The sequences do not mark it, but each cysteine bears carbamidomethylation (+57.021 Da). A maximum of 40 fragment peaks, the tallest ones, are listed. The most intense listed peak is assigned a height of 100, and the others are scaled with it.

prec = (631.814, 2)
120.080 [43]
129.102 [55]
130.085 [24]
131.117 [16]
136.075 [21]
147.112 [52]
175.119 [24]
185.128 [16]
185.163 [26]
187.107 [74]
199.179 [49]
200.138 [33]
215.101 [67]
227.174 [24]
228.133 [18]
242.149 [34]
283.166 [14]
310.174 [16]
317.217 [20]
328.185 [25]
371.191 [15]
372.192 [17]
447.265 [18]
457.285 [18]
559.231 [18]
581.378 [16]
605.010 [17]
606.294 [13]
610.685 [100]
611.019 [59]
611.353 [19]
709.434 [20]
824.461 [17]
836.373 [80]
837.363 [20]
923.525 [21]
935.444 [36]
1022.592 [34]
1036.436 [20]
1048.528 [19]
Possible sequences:
- N(deam)VLVTEDNVMK (98%)
Monoisotopic mass: 1261.6224 Da
Backbone bonds with an ion: 4 of 10
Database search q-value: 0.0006
Measured neutral mass: 1261.613 Da
Residues whose order the peaks leave open: N1-V2, T5-M10
Fragment matches:
836.373	y7
187.107	a2
215.101	b2
129.102	y1-18
147.112	y1
935.444	y8
328.185	b3
130.085	y1-17
1048.528	y9
310.174	b3-18

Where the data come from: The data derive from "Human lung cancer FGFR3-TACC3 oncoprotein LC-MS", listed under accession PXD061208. organism=Homo sapiens. Sample conditions: strain: A549; material: cell lysate immunoprecipitate; extract: anti-FLAG immunoprecipitation. enzyme=trypsin. These are HCD spectra acquired on Orbitrap Exploris 480.